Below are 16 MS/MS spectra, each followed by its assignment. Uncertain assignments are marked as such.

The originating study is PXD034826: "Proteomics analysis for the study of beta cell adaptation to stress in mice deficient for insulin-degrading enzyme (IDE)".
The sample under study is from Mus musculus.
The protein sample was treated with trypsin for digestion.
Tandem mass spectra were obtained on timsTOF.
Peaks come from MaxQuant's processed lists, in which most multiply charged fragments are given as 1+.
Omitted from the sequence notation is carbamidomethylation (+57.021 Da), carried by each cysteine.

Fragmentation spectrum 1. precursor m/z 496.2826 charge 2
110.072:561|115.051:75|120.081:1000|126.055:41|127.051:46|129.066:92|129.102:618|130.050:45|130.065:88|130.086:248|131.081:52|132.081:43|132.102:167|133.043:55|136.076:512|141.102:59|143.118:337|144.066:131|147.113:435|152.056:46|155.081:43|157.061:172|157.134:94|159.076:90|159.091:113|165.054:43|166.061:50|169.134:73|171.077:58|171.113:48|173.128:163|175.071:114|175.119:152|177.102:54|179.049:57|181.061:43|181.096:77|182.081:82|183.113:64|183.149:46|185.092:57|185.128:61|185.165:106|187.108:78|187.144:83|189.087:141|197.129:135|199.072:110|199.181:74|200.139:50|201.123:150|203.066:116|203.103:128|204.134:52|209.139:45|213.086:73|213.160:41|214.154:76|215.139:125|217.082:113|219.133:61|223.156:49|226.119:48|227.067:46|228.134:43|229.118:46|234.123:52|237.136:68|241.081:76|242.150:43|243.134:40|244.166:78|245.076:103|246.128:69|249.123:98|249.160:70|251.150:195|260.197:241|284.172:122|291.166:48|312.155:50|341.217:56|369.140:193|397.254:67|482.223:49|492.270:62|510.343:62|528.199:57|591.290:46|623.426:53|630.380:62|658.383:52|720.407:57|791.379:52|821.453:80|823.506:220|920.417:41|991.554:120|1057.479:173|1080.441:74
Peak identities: 110.07 -> Imm-H, 129.10 -> y1-H2O, 130.09 -> y1-NH3, 147.11 -> y1, 213.09 -> a2, 241.08 -> b2, 284.17 -> y2, 369.14 -> b3, 397.25 -> y3, 482.22 -> b4, 510.34 -> y4, 623.43 -> y5, 991.55 -> precursor
Top candidate: [Gln->pyro-Glu]-QEQLLLHK
Confidence: confident, 99%
Runners-up: -
Modified residues: cyclisation to pyroglutamate on the N-terminus; Organism: Mus musculus

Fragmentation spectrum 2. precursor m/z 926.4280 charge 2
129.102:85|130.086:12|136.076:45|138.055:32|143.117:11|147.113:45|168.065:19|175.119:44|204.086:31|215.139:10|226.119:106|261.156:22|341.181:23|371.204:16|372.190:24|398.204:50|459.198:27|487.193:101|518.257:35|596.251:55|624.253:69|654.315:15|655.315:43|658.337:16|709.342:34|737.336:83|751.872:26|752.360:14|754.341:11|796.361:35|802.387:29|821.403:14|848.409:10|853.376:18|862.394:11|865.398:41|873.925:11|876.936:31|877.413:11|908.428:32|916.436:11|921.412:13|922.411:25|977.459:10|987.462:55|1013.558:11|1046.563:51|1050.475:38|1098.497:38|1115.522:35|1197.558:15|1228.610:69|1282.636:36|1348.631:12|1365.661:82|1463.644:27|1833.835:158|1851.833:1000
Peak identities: 129.10 -> y1-H2O, 130.09 -> y1-NH3, 136.08 -> Imm-Y, 147.11 -> y1, 261.16 -> y2, 371.20 -> y3-H2O, 372.19 -> y3-NH3, 459.20 -> a4, 487.19 -> b4, 518.26 -> y4, 624.25 -> b5, 655.32 -> y5, 709.34 -> a6, 737.34 -> b6, 751.87 -> y12++, 796.36 -> b13++, 802.39 -> y6, 853.38 -> b14++, 865.40 -> b7, 922.41 -> b8, 987.46 -> y8, 1050.48 -> b9, 1098.50 -> y9-NH3, 1115.52 -> y9, 1228.61 -> y10, 1348.63 -> y11-NH3, 1365.66 -> y11, 1463.64 -> b12
Top candidate: DAYHHLQGQFHEQNK
Confidence: confident, 99%
Runners-up: -
Modified residues: none; Organism: Mus musculus

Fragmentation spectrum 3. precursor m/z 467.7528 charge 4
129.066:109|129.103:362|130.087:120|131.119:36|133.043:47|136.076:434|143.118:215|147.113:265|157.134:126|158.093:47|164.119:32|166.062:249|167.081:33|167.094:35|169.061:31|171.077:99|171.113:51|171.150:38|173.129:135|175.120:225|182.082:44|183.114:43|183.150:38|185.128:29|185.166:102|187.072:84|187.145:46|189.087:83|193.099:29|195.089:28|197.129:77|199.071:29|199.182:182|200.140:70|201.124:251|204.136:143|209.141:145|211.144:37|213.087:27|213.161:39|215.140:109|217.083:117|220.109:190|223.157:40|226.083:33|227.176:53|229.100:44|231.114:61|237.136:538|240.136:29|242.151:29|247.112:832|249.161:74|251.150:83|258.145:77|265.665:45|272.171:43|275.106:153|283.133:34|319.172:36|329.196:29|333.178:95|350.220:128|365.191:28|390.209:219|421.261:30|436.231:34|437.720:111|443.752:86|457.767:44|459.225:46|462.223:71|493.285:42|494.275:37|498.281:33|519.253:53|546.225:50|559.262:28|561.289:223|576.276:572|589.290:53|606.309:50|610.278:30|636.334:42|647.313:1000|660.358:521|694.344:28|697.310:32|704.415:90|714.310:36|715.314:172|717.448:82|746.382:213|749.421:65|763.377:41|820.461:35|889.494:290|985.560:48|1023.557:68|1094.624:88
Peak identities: 158.09 -> y1-NH3, 175.12 -> y1, 209.14 -> a2, 237.14 -> b2, 240.14 -> int SLG-H2O, 242.15 -> int LGA, 258.15 -> int SLG, 319.17 -> y3, 329.20 -> b6++, 350.22 -> b3, 365.19 -> int GAHV, 390.21 -> y4, 457.77 -> b9++, 493.29 -> b10++, 519.25 -> y5, 576.28 -> y6, 606.31 -> y13++, 647.31 -> y7, 694.34 -> y15-H2O++, 746.38 -> y8, 985.56 -> b10
Top candidate: VHLIGHSLGAHVAGEAGSR
Confidence: confident, 99%
Runners-up: -
Modified residues: none; Organism: Mus musculus

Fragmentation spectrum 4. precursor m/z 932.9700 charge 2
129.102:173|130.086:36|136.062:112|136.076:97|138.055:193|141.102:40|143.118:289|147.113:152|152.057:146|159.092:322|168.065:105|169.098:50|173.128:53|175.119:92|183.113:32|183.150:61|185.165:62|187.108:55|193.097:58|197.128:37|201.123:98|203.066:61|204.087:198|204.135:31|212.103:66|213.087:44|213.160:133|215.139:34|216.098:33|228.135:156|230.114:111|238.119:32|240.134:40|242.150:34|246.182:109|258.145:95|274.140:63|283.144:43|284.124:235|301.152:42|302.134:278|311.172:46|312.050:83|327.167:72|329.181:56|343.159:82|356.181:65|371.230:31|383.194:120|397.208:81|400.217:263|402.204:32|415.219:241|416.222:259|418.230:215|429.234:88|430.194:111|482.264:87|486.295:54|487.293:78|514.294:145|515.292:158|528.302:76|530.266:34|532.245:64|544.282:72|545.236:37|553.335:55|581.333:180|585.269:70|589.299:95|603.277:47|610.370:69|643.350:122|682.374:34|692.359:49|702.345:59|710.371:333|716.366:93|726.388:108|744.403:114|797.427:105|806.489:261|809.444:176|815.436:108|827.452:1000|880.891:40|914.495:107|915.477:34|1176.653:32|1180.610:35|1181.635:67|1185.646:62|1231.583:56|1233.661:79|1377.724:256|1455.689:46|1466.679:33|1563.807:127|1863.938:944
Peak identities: 129.10 -> y1-H2O, 130.09 -> y1-NH3, 147.11 -> y1, 159.09 -> Imm-W, 203.07 -> b2, 246.18 -> y2, 274.14 -> a3, 284.12 -> b3-H2O, 302.13 -> b3, 545.24 -> b5, 610.37 -> y5, 806.49 -> y7, 1176.65 -> y11, 1233.66 -> y12, 1377.72 -> y14, 1563.81 -> y15
Top candidate: DSVWGSGGGQQPVNHLVK
Confidence: confident, 99%
Runners-up: -
Modified residues: none; Organism: Mus musculus

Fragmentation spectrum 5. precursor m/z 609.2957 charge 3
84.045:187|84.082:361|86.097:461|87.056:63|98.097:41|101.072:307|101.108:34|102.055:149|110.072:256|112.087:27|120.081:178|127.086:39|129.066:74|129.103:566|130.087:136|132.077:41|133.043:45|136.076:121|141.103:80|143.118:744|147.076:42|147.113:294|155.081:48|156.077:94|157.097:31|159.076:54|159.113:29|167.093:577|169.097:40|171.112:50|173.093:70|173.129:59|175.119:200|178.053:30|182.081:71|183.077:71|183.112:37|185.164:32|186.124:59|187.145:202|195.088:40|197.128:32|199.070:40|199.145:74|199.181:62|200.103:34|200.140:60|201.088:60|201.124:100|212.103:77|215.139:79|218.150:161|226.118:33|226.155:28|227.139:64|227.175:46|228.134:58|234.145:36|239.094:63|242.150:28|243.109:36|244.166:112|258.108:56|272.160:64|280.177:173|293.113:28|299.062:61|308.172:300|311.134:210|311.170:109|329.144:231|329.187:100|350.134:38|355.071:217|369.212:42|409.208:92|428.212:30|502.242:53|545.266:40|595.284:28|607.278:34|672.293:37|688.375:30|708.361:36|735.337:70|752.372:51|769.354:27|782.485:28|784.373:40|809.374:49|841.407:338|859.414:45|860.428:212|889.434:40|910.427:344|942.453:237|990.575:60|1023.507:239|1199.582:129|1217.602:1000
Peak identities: 84.05 -> Imm-E-H2O, 86.10 -> Imm-L/I, 101.07 -> Imm-Q, 102.06 -> Imm-E, 110.07 -> Imm-H, 156.08 -> y1, 187.15 -> a2, 197.13 -> b2-H2O, 215.14 -> b2, 244.17 -> a3, 272.16 -> b3, 502.24 -> b5, 735.34 -> y7-H2O, 769.35 -> y15-NH3++
Top candidate: TLGTELWSAGGGVQTPDH
Confidence: tentative, 45%
Runners-up: -

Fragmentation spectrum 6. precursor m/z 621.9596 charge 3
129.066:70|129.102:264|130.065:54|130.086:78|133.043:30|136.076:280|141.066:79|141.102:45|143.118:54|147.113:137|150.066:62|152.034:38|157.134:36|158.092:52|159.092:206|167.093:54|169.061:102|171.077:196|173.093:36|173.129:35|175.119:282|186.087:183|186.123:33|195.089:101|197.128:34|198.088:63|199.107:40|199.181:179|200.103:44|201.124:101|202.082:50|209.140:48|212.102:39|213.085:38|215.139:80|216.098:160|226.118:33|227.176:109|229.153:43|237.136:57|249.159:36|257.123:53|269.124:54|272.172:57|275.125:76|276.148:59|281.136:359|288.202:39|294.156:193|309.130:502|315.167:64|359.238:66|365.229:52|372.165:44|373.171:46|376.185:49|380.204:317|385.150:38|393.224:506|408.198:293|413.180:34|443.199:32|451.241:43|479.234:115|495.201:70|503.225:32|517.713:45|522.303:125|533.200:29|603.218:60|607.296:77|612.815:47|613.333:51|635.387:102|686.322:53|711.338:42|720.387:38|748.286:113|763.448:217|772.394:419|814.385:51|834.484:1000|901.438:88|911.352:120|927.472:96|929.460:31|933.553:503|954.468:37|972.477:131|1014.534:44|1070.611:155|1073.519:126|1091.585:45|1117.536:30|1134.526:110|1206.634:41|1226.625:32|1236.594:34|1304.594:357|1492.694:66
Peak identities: 136.08 -> Imm-Y, 158.09 -> a2, 159.09 -> Imm-W, 169.06 -> b2-NH3, 175.12 -> y1, 186.09 -> b2, 372.17 -> b3, 443.20 -> b4, 711.34 -> y13++, 772.39 -> y6, 901.44 -> y7, 954.47 -> y8-H2O, 972.48 -> y8, 1073.52 -> y9, 1236.59 -> y10, 1492.69 -> y14
Top candidate: GQWAGGAYTAEPEENKR
Confidence: confident, 99%
Runners-up: -
Modified residues: none; Organism: Mus musculus

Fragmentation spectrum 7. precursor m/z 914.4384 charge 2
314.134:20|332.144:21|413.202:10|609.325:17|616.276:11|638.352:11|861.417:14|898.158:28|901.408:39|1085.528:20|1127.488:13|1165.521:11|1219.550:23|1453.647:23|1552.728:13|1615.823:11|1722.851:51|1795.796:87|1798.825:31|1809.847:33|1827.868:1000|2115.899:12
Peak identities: 609.33 -> y5, 1219.55 -> b10, 1453.65 -> b12, 1552.73 -> b13, 1827.87 -> precursor
Top candidate: MRDFINQQADAYVEK
Confidence: tentative, 60%
Runners-up: -

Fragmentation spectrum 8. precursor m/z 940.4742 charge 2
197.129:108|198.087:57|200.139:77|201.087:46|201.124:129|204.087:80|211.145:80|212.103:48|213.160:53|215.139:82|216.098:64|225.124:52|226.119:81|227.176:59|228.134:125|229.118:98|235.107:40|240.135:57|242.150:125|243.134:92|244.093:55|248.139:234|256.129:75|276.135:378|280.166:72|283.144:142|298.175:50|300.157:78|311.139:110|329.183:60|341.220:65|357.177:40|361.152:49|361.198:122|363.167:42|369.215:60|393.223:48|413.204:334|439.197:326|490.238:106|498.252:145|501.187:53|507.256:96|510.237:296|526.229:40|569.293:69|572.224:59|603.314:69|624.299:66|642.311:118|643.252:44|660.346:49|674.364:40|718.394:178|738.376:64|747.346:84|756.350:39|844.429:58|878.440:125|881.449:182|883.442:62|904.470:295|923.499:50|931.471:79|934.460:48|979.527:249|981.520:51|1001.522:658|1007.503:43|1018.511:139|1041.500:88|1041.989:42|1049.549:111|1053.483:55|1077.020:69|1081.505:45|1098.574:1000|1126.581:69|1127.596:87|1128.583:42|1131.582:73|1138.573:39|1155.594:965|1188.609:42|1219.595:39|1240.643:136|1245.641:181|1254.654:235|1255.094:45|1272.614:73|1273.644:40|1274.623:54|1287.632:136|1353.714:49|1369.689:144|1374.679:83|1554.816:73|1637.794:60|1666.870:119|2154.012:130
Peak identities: 235.11 -> b2, 844.43 -> b9-H2O, 931.47 -> y8, 1018.51 -> y9, 1131.58 -> y10, 1188.61 -> y11, 1245.64 -> y12, 1374.68 -> y13
Top candidate: FSVTAEGGLSLEQVTDAR
Confidence: fairly confident, 90%
Runners-up: -
Modified residues: none

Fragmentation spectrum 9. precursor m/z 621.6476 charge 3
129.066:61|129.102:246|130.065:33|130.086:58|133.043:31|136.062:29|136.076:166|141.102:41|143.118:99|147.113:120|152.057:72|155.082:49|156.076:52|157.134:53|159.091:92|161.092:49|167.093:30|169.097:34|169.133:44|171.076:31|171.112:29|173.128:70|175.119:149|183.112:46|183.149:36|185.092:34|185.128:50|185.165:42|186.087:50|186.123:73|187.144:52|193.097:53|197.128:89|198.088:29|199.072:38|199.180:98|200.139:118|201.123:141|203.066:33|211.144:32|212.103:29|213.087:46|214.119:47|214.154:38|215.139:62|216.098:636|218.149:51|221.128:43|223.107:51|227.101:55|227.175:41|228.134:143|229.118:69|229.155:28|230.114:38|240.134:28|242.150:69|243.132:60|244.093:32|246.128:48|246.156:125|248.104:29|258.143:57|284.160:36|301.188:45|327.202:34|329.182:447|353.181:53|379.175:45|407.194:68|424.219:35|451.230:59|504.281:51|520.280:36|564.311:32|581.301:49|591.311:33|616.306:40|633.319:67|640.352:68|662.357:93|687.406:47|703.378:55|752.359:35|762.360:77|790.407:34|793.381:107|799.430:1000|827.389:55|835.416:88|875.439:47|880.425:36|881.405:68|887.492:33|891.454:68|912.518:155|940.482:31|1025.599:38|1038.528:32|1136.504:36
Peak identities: 129.10 -> y1-H2O, 130.09 -> y1-NH3, 147.11 -> y1, 214.15 -> a2, 242.15 -> b2, 258.14 -> y2-H2O, 353.18 -> b3-NH3, 407.19 -> y3, 424.22 -> b4-NH3, 520.28 -> y4, 581.30 -> b6-H2O, 591.31 -> y5, 662.36 -> y6, 790.41 -> y7, 891.45 -> y8, 1038.53 -> y9
Top candidate: QLQAASPEFTQAAIMEK
Confidence: fairly confident, 90%
Runners-up: -
Modified residues: none; Organism: Mus musculus

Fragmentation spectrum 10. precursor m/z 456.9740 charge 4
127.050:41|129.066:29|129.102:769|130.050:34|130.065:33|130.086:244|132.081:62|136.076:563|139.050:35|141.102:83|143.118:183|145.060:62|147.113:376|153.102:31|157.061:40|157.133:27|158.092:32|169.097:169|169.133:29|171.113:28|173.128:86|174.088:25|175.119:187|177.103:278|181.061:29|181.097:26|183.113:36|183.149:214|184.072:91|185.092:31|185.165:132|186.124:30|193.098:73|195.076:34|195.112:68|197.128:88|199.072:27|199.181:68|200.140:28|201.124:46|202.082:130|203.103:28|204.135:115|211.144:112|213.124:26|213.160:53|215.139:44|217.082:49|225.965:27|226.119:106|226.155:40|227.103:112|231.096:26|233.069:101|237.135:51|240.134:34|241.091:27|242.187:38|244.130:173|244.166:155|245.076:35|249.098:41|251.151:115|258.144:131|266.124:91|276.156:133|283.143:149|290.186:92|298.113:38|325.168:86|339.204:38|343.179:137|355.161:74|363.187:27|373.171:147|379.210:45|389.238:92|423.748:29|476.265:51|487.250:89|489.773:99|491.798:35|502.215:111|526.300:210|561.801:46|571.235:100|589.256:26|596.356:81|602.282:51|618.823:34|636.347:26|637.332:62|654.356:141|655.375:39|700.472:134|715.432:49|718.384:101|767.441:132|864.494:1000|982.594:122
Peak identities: 129.10 -> y1-H2O, 130.09 -> y1-NH3, 147.11 -> y1, 184.07 -> int SGG-H2O, 202.08 -> int SGG, 226.12 -> b2-H2O, 227.10 -> b2-NH3, 244.13 -> b2, 258.14 -> y2-H2O, 276.16 -> y2, 339.20 -> int PLQ, 355.16 -> b3-H2O, 373.17 -> b3, 379.21 -> int LQH, 389.24 -> y3, 423.75 -> y7-H2O++, 476.27 -> int PLQH, 489.77 -> y8++, 502.22 -> b4, 526.30 -> y4, 561.80 -> y10++, 571.24 -> b5-H2O, 589.26 -> b5, 618.82 -> y12++, 636.35 -> y5-H2O, 637.33 -> y5-NH3, 654.36 -> y5, 718.38 -> int PLQHLE, 767.44 -> y6, 864.49 -> y7
Top candidate: KDEESGGGSNPLQHLEK
Confidence: confident, 99%
Runners-up: -
Modified residues: none; Organism: Mus musculus

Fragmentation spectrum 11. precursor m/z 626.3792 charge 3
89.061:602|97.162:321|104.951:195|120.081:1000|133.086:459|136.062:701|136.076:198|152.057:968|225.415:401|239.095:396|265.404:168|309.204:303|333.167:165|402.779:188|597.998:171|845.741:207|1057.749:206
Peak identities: 120.08 -> Imm-F, 136.08 -> Imm-Y
Top candidate: [Acetyl]-MEKYLLLLLLGIFLR
Confidence: tentative, 60%
Runners-up: -

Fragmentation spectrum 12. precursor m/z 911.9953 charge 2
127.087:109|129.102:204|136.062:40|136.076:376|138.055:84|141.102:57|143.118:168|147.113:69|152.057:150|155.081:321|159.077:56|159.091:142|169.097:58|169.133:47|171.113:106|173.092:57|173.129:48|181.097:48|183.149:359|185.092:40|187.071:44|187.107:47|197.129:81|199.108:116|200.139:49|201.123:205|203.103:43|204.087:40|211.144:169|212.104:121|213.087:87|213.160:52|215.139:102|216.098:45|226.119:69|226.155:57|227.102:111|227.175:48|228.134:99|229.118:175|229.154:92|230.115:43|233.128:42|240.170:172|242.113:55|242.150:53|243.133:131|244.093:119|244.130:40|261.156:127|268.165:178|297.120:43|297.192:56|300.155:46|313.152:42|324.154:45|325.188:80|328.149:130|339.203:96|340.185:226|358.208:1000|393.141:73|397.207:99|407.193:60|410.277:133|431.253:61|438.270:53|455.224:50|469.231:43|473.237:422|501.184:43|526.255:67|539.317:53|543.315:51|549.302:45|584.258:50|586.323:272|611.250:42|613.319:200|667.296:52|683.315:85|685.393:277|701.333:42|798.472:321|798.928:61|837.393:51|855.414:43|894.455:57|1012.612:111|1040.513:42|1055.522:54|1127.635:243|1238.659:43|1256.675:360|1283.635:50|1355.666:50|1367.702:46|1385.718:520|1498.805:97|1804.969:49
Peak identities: 129.10 -> y1-H2O, 143.12 -> a2, 147.11 -> y1, 171.11 -> b2, 200.14 -> a3, 228.13 -> b3, 244.13 -> y2-NH3, 261.16 -> y2, 268.17 -> int LGP, 297.19 -> a4, 325.19 -> b4, 340.19 -> int PIE, 358.21 -> y3, 397.21 -> int GPIE, 410.28 -> a5, 438.27 -> b5, 455.22 -> y4-H2O, 469.23 -> int PIEE, 473.24 -> y4, 549.30 -> b6-H2O, 584.26 -> int PIEED, 586.32 -> y5, 685.39 -> y6, 798.47 -> y7, 1012.61 -> y9, 1127.64 -> y10, 1238.66 -> y11-H2O, 1256.68 -> y11, 1367.70 -> y12-H2O, 1385.72 -> y12, 1498.81 -> y13
Top candidate: GLGPIEEDTILVIDPNK
Confidence: confident, 99%
Runners-up: -
Modified residues: none; Organism: Mus musculus

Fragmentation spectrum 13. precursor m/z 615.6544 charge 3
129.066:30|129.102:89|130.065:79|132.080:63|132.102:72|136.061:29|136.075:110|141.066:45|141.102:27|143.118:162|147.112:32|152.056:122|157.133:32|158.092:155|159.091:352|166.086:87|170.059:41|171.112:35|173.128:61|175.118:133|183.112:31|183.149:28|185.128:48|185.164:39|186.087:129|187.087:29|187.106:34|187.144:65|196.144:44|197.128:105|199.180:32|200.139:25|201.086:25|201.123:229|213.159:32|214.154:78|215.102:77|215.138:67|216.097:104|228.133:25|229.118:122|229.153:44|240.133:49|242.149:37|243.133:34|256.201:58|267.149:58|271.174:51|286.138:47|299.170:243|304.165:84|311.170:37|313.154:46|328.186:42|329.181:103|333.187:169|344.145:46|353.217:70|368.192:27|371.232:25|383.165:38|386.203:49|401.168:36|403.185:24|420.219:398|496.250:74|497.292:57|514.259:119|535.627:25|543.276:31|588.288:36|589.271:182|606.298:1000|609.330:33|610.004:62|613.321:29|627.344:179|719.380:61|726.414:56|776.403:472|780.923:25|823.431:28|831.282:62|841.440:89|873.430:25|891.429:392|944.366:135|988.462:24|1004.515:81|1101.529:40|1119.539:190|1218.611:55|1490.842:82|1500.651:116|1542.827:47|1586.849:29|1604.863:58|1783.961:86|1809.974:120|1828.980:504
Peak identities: 143.12 -> int GI-CO, 157.13 -> int AL-CO, 158.09 -> a2, 159.09 -> Imm-W, 171.11 -> int GI, 173.13 -> int LS-CO, 175.12 -> y1, 183.11 -> int LS-H2O, 185.13 -> int AL, 185.16 -> int IV-CO, 186.09 -> b2, 187.11 -> int VD-CO, 201.12 -> int LS, 213.16 -> int IV, 214.15 -> int QI-CO, 215.10 -> int VD, 216.10 -> int SQ, 229.12 -> int DI, 242.15 -> int QI, 271.17 -> a3, 286.14 -> int IDG, 299.17 -> b3, 311.17 -> int LSQ-H2O, 328.19 -> int IVD, 329.18 -> int LSQ, 333.19 -> y3, 344.15 -> int DID, 368.19 -> b4-H2O, 386.20 -> b4, 401.17 -> int DIDG, 420.22 -> y4, 496.25 -> b5-H2O, 514.26 -> b5, 588.29 -> y5-H2O, 589.27 -> y5-NH3, 606.30 -> y5, 609.33 -> b6-H2O, 627.34 -> b6, 719.38 -> y6, 726.41 -> b7, 776.40 -> y7, 823.43 -> b8-H2O, 841.44 -> b8, 891.43 -> y8, 1004.52 -> y9, 1101.53 -> y10-H2O, 1119.54 -> y10, 1218.61 -> y11
Top candidate: NALSQIVDIDGIWSGTR
Confidence: confident, 99%
Runners-up: -
Modified residues: none; Organism: Mus musculus

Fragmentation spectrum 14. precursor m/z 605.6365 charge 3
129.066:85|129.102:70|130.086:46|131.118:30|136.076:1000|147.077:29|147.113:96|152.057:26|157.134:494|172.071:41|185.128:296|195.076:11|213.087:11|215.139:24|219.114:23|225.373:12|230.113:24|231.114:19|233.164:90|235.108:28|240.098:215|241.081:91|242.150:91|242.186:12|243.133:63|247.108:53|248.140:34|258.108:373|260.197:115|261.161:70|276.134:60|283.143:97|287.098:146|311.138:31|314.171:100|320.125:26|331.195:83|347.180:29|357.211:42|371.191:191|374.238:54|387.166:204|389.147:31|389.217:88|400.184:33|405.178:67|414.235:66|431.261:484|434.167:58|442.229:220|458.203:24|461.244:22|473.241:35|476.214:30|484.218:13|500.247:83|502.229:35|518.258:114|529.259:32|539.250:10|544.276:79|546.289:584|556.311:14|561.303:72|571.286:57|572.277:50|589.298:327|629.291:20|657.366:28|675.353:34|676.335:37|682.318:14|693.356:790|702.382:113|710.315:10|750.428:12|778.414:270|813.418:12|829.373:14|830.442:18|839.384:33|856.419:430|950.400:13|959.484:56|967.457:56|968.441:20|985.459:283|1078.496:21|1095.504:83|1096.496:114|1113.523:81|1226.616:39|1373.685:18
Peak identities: 129.10 -> y1-H2O, 130.09 -> y1-NH3, 136.08 -> Imm-Y, 147.11 -> y1, 157.13 -> a2, 172.07 -> int GN, 185.13 -> b2, 215.14 -> int LE-CO, 230.11 -> int EQ-CO, 233.16 -> int FL-CO, 240.10 -> int EQ-H2O, 242.15 -> int LQ, 242.19 -> y2-H2O, 243.13 -> int LE, 248.14 -> int QF-CO, 258.11 -> int EQ, 260.20 -> y2, 261.16 -> int FL, 276.13 -> int QF, 283.14 -> int YF-CO, 287.10 -> int DGN, 311.14 -> int YF, 314.17 -> b3, 320.13 -> int FDG, 347.18 -> y6++, 357.21 -> y3-NH3, 371.19 -> int LEQ, 374.24 -> y3, 387.17 -> int EQF-H2O, 389.22 -> int QFL, 400.18 -> int DGNL, 405.18 -> int EQF, 414.24 -> y4-NH3, 431.26 -> y4, 434.17 -> int FDGN, 442.23 -> b4, 518.26 -> int LEQF, 529.26 -> y5-NH3, 546.29 -> y5, 561.30 -> a5, 571.29 -> b5-H2O, 572.28 -> b5-NH3, 589.30 -> b5, 675.35 -> y6-H2O, 676.34 -> y6-NH3, 693.36 -> y6, 702.38 -> b6, 813.42 -> b7-NH3, 830.44 -> b7, 856.42 -> y7, 959.48 -> b8, 967.46 -> y8-H2O, 968.44 -> y8-NH3, 985.46 -> y8, 1095.50 -> y9-H2O, 1096.50 -> y9-NH3, 1113.52 -> y9, 1226.62 -> y10, 1373.69 -> y11
Top candidate: ALEQFLQEYFDGNLK
Confidence: confident, 99%
Runners-up: -
Modified residues: none; Organism: Mus musculus

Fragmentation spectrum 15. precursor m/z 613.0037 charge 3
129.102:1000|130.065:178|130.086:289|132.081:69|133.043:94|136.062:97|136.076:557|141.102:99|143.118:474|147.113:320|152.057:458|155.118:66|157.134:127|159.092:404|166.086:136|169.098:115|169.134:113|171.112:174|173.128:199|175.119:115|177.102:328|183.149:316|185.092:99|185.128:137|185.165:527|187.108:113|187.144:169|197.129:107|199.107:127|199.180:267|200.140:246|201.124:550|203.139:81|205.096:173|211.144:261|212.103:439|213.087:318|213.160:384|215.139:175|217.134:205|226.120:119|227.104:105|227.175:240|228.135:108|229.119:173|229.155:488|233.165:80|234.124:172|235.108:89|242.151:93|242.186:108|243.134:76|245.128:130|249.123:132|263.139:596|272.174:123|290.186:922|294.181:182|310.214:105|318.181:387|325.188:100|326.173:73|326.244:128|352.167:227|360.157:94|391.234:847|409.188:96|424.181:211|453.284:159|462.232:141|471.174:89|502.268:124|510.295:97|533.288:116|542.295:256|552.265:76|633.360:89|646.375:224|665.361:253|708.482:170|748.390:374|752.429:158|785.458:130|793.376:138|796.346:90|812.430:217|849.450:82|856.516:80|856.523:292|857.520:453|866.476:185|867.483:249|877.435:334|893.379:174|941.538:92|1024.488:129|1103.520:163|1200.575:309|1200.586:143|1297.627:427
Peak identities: 129.10 -> y1-H2O, 130.09 -> y1-NH3, 133.04 -> Imm-C(cam), 147.11 -> y1, 159.09 -> Imm-W, 185.17 -> a2, 213.16 -> b2, 326.24 -> b3, 462.23 -> y3, 552.27 -> y9++, 893.38 -> y7, 1103.52 -> y9, 1200.58 -> y10, 1297.63 -> y11
Top candidate: VILITPPPLCEAAWEK
Confidence: fairly confident, 90%
Runners-up: -
Modified residues: only the fixed ones; Organism: Mus musculus

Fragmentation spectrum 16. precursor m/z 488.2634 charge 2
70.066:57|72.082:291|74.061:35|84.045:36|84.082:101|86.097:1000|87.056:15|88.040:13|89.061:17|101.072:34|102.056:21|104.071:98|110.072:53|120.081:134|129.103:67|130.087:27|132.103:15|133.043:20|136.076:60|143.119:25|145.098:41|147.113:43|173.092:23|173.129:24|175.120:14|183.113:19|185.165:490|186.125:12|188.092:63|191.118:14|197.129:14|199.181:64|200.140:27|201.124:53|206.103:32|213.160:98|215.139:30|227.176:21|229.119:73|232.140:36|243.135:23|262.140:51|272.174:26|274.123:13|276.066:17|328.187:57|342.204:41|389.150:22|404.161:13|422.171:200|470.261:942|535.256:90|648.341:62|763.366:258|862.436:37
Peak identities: 72.08 -> Imm-V, 84.08 -> Imm-K-NH3, 86.10 -> Imm-L/I, 88.04 -> Imm-D, 129.10 -> y1-H2O, 130.09 -> y1-NH3, 133.04 -> Imm-C(cam), 147.11 -> y1, 185.17 -> a2, 199.18 -> int II-CO, 201.12 -> int DI-CO, 213.16 -> b2, 227.18 -> int II, 229.12 -> int DI, 262.14 -> y2, 274.12 -> int IC, 276.07 -> int CD, 328.19 -> b3, 342.20 -> int DII, 389.15 -> int ICD, 404.16 -> y3-H2O, 422.17 -> y3, 535.26 -> y4, 648.34 -> y5, 763.37 -> y6, 862.44 -> y7
Top candidate: LVDIICDK
Confidence: confident, 99%
Runners-up: -
Modified residues: only the fixed ones